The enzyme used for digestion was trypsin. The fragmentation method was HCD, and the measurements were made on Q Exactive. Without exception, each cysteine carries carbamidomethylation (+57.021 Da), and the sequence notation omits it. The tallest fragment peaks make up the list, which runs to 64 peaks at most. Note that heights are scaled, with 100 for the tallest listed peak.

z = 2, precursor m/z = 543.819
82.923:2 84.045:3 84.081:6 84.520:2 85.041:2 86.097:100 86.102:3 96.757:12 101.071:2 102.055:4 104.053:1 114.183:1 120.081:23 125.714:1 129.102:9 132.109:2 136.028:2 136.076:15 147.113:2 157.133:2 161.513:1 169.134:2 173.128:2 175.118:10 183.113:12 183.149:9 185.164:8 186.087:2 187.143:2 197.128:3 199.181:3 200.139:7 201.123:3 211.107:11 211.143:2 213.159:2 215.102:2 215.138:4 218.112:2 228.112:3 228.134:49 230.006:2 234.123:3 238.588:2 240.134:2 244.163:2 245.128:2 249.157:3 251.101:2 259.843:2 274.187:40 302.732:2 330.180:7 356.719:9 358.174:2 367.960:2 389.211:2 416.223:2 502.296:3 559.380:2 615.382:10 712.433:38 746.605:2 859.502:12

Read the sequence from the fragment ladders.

The precursor ion (m/z 543.819, charge 2+) has a neutral mass of 1085.623 Da.

y series | from C-terminus | start H2O + H+ (19.018):
y1 175.118: +156.100 = R
y2 274.187: +99.069 = V
y3 389.211: +115.024 = D
y4 502.296: +113.085 = L/I
y5 615.382: +113.086 = L/I
y6 712.433: +97.051 = P
y7 859.502: +147.069 = F
Spacing between the final y ion and MH+: 227.13 = a gap that fits A + R, or L/I + N, or Q + V (order open)

Combined: [227.13 Da]FPLLDVR. These steps give only the mass of each gap. L is written for L/I.

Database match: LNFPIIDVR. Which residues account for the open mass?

227.13: LN, 227.127 by calculation
Peptide mass: 1085.623 Da (calculated).

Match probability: 99%
Ions assigned:
86.097: L/I immonium
228.134: b2
274.187: y2
712.433: y6
120.081: F immonium
859.502: y7
211.107: b2-NH3
615.382: y5
175.118: y1
356.719: y6++
183.149: int. PI-CO
200.139: a2
502.296: y4
245.128: int. FP
389.211: y3
358.174: b3-NH3
211.143: int. PI
215.102: int. DV